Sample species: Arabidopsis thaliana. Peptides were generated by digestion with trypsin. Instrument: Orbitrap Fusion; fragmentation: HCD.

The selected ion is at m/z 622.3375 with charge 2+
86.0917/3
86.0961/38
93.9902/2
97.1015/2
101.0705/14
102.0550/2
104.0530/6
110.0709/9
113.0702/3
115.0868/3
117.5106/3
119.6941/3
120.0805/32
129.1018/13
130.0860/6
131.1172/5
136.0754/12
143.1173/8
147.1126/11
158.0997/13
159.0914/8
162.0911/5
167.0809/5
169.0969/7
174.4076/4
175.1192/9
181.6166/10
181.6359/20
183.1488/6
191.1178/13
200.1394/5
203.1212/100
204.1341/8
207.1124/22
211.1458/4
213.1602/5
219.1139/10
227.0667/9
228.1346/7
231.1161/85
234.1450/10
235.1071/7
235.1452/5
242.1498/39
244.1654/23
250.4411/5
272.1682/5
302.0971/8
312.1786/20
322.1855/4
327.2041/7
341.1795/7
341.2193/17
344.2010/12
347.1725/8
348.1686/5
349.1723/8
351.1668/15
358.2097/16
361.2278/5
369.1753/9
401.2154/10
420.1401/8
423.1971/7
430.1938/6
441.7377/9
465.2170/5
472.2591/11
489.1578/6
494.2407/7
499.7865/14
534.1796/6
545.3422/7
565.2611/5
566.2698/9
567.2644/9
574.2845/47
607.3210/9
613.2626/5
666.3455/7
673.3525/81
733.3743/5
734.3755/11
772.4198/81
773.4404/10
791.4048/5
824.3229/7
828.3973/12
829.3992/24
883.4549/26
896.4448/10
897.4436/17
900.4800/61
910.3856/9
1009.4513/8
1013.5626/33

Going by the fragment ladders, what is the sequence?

Neutral precursor mass: 1242.660 Da, from m/z 622.3375 at charge 2+.

Stepping through the y ions from the C-terminus, beginning from water plus a proton (19.018):
y1 147.1126: +128.0948 = K
y2 244.1654: +97.0528 = P
y3 358.2097: +114.0443 = N
y5 574.2845: +216.0748 = a gap consistent with C + L/I, or D + T, or E + S
y6 673.3525: +99.0680 = V
y7 772.4198: +99.0673 = V
y8 900.4800: +128.0602 = Q
y9 1013.5626: +113.0826 = L/I
MH+ exceeds the last y ion by 230.11, corresponding to a gap consistent with E + T, or M + V

Take a proton (1.007) as the start and read the b series from the N-terminus:
b2 231.1161: +230.1088 = a gap consistent with E + T, or M + V
b3 344.2010: +113.0849 = L/I
b4 472.2591: +128.0581 = Q

The steps fix (230.1088 Da)LQVV(216.0748 Da)NPK, where a mass stands for residues that they leave open. Each L may be isoleucine.

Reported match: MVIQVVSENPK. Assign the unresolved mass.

230.1088 = MV (calculated 230.109)
216.0748 = SE (calculated 216.075)
Peptide mass: 1242.664 Da (calculated).

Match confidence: secure, 99%
Fragment assignments:
Imm-L/I: 86.0961
Imm-Q: 101.0705
Imm-E: 102.0550
Imm-M: 104.0530
y1-H2O: 129.1018
y1-NH3: 130.0860
y1: 147.1126
internal QV-CO: 200.1394
a2: 203.1212
internal VI: 213.1602
internal QV: 228.1346
b2: 231.1161
internal IQ: 242.1498
y2: 244.1654
internal QVV: 327.2041
y3-NH3: 341.1795
internal VIQ: 341.2193
b3: 344.2010
y3: 358.2097
internal VSEN: 430.1938
y8-H2O++: 441.7377
b4: 472.2591
y5: 574.2845
y6: 673.3525
y7: 772.4198
y8-NH3: 883.4549
y8: 900.4800
y9: 1013.5626